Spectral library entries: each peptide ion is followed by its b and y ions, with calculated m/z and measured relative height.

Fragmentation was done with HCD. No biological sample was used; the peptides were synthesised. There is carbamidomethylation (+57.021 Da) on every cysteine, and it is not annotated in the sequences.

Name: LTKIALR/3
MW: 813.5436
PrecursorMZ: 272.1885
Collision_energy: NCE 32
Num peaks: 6
175.119 849 y1
288.203 140 y2
343.234 30 b3
359.240 490 y3
472.324 999 y4
600.419 40 y5

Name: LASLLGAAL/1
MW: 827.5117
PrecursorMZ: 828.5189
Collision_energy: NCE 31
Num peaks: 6
185.128 294 b2
272.160 573 b3
385.245 999 b4
498.329 294 b5
555.350 441 b6
626.387 793 b7

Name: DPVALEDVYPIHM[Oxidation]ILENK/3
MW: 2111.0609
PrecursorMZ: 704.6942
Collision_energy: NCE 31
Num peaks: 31
147.113 200 y1
213.087 849 b2
261.156 480 y2
312.155 999 b3
383.193 909 b4
390.198 130 y3
450.734 130 y7++
496.277 250 b5
503.282 140 y4
507.276 30 y8++
555.802 509 y9++
616.366 110 y5
625.319 130 b6
637.334 330 y10++
740.346 90 b7
744.382 230 y12++
748.858 20 b13++
763.402 160 y6
808.903 290 y13++
839.415 80 b8
861.942 30 b15++
865.445 310 y14++
900.461 270 y7
900.964 320 y15++
950.498 100 y16++
1002.478 30 b9
1013.545 80 y8
1110.598 909 y9
1273.661 230 y10
1372.729 30 y11
1487.756 60 y12

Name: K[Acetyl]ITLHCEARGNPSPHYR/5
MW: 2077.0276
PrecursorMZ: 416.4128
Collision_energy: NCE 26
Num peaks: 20
175.119 40 y1
284.197 90 b2
286.651 290 y4++
318.197 50 b5++
338.182 330 y2
378.693 40 y6++
385.245 130 b3
385.532 190 y10+++
428.546 100 y11+++
441.559 500 b11+++
475.241 200 y3
481.890 260 y12+++
527.576 999 y13+++
565.271 230 y14+++
572.294 979 y4
577.794 40 y10++
598.953 210 y15+++
642.316 50 y11++
661.835 160 b11++
722.331 230 y12++

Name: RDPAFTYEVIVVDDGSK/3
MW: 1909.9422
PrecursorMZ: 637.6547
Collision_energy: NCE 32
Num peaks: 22
147.113 70 y1
234.145 20 y2
272.135 80 b2
291.166 240 y3
344.674 30 b6++
406.193 250 y4
426.206 20 b7++
440.225 90 b4
490.727 220 b8++
521.220 290 y5
540.261 80 b9++
587.294 240 b5
620.289 769 y6
688.341 519 b6
719.357 999 y7
832.441 689 y8
851.405 280 b7
931.509 250 y9
980.447 939 b8
1060.552 70 y10
1079.516 500 b9
1192.600 100 b10

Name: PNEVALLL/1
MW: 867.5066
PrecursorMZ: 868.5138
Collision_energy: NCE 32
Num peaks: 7
212.103 290 b2
245.186 20 y2
341.146 999 b3
440.214 529 b4
511.251 559 b5
624.335 420 b6
737.419 80 b7

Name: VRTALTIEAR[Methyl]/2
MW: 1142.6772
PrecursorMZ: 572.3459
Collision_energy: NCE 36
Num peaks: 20
189.135 410 y1
256.177 140 b2
260.172 999 y2
321.700 10 b6++
357.224 30 b3
378.242 10 b7++
389.214 50 y3
428.262 20 b4
442.764 20 b8++
502.298 80 y4
522.812 70 y9++
541.346 70 b5
603.346 260 y5
642.393 170 b6
716.430 180 y6
755.477 150 b7
787.467 210 y7
884.520 679 b8
888.515 529 y8
955.557 140 b9

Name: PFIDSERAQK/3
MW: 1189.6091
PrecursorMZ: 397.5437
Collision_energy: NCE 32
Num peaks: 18
147.113 160 y1
245.128 250 b2
251.658 10 y4++
275.171 10 y2
346.208 30 y3
358.213 30 b3
359.696 140 y6++
417.209 120 y7++
423.211 30 b7++
473.239 30 b4
473.751 210 y8++
502.310 70 y4
547.285 110 y9++
560.271 10 b5
631.352 50 y5
718.384 390 y6
833.411 999 y7
946.495 110 y8

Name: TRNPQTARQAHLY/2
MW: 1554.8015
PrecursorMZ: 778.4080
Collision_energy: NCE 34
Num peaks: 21
182.081 91 y1
258.156 527 b2
295.165 127 y2
372.199 708 b3
432.224 418 y3
463.252 200 b8++
503.261 91 y4
527.281 109 b9++
562.800 182 b10++
592.812 164 y10++
597.310 145 b5
631.320 745 y5
687.871 999 b12++
727.884 254 y12++
769.395 708 b7
858.458 182 y7
925.496 109 b8
959.506 200 y8
1087.564 109 y9
1184.617 981 y10
1298.660 672 y11

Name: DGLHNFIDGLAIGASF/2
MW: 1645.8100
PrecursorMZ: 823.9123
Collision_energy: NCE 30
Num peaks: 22
166.086 420 y1
253.118 889 y2
324.155 70 y3
381.177 170 y4
423.199 90 b4
485.225 160 b9++
494.261 200 y5
537.242 170 b5
541.767 310 b10++
565.298 70 y6
577.285 380 b11++
633.828 40 b12++
662.338 50 b13++
684.310 360 b6
797.394 480 b7
912.421 200 b8
969.442 549 b9
1082.526 420 b10
1153.564 999 b11
1266.648 270 b12
1323.669 110 b13
1394.706 70 b14

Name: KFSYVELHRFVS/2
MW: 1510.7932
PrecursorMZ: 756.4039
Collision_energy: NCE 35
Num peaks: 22
276.171 381 b2
363.203 143 b3
444.240 24 y7++
493.775 48 y8++
502.764 48 b8++
508.288 357 y4
526.266 71 b4
580.814 143 b9++
618.822 71 y10++
625.334 48 b5
645.347 595 y5
654.348 119 b10++
692.356 71 y11++
703.883 119 b11++
758.431 642 y6
867.461 48 b7
887.473 904 y7
986.542 690 y8
1004.520 71 b8
1149.605 428 y9
1236.637 999 y10
1383.706 309 y11

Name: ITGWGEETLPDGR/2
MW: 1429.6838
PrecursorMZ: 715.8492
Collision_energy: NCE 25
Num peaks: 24
175.119 10 y1
215.139 250 b2
232.140 250 y2
272.160 60 b3
347.167 30 y3
444.220 999 y4
458.240 150 b4
515.261 60 b5
557.304 200 y5
580.273 130 y10++
608.783 210 y11++
644.304 60 b6
658.352 280 y6
659.307 250 y12++
773.346 100 b7
787.394 270 y7
874.394 90 b8
916.437 150 y8
973.458 759 y9
987.478 130 b9
1159.538 80 y10
1199.558 20 b11
1216.559 300 y11
1317.607 60 y12

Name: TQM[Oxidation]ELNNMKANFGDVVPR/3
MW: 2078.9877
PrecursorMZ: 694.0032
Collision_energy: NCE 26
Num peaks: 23
175.119 20 y1
230.114 440 b2
272.172 100 y2
371.240 30 y3
377.149 30 b3
470.309 110 y4
506.192 90 b4
551.804 90 y10++
585.336 30 y5
589.271 30 b10++
617.324 80 y11++
619.276 30 b5
642.357 260 y6
646.292 30 b11++
674.346 100 y12++
731.367 270 y13++
787.909 220 y14++
789.425 150 y7
852.430 300 y15++
903.468 110 y8
925.948 999 y16++
974.505 130 y9
978.402 40 b8

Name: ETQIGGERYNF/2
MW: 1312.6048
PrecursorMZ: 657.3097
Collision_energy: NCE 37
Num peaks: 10
166.086 130 y1
231.098 30 b2
359.156 70 b3
599.294 80 y4
728.336 40 y5
785.358 150 y6
842.379 999 y7
871.427 20 b8
955.463 380 y8
1083.522 70 y9